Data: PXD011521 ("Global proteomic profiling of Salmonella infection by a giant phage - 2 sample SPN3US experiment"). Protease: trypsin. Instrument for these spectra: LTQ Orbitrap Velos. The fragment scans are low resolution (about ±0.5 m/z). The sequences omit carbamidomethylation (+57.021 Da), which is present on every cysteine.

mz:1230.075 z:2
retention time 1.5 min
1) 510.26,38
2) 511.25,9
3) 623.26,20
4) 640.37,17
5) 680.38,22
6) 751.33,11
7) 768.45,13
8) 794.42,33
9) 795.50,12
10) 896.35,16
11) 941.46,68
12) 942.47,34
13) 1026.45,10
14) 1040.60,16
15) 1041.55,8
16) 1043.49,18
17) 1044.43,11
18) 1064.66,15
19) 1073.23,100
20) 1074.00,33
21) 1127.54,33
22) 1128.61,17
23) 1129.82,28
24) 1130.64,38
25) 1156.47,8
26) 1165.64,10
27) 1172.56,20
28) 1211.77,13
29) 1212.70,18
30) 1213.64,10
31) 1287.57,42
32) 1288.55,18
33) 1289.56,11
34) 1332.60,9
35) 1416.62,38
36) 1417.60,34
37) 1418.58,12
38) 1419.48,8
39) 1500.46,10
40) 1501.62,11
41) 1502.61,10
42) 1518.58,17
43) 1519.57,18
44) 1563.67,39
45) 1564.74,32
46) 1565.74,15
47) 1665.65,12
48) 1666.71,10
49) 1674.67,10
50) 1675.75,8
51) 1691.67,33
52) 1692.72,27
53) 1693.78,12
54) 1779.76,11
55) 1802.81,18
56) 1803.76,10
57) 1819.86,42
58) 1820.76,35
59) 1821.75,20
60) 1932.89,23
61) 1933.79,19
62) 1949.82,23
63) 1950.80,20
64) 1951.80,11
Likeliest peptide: AENPDIQQFECSVFNGIYVTK (firm)
Formula: C109H163N27O36S; Theoretical neutral mass: 2458.1475 Da; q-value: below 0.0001; Neutral mass: 2458.135 Da; Residues whose order the peaks leave open: A1-N3, P4-D5, G16-I17, Y18-K21
Annotated peaks:
y4: 510.26
y6: 680.38
y7: 794.42
y8: 941.46
y9: 1040.60
y10: 1127.54
y11: 1287.57
y12: 1416.62
y13: 1563.67
y14: 1691.67
y15: 1819.86
y16: 1932.89
y18^2: 1073.23
b6: 640.37
b8: 896.35
b9: 1043.49
b10: 1172.56
b11: 1332.60
b13: 1518.58
b14: 1665.65
b15: 1779.76
b17: 1949.82
y14-17: 1674.67
y15-17: 1802.81
b7-17: 751.33
b9-17: 1026.45
b13-17: 1501.62
b6-17 or y5: 623.26
y4 isotope: 511.25
y7 isotope: 795.50
y8 isotope: 942.47
y9 isotope: 1041.55
b9 isotope: 1044.43
y10 isotope: 1128.61
y11 isotope: 1288.55
y12 isotope: 1417.60
b13-17 isotope: 1502.61
b13 isotope: 1519.57
y13 isotope: 1564.74
b14 isotope: 1666.71
y14-17 isotope: 1675.75
y14 isotope: 1692.72
y15-17 isotope: 1803.76
y15 isotope: 1820.76
y16 isotope: 1933.79
b17 isotope: 1950.80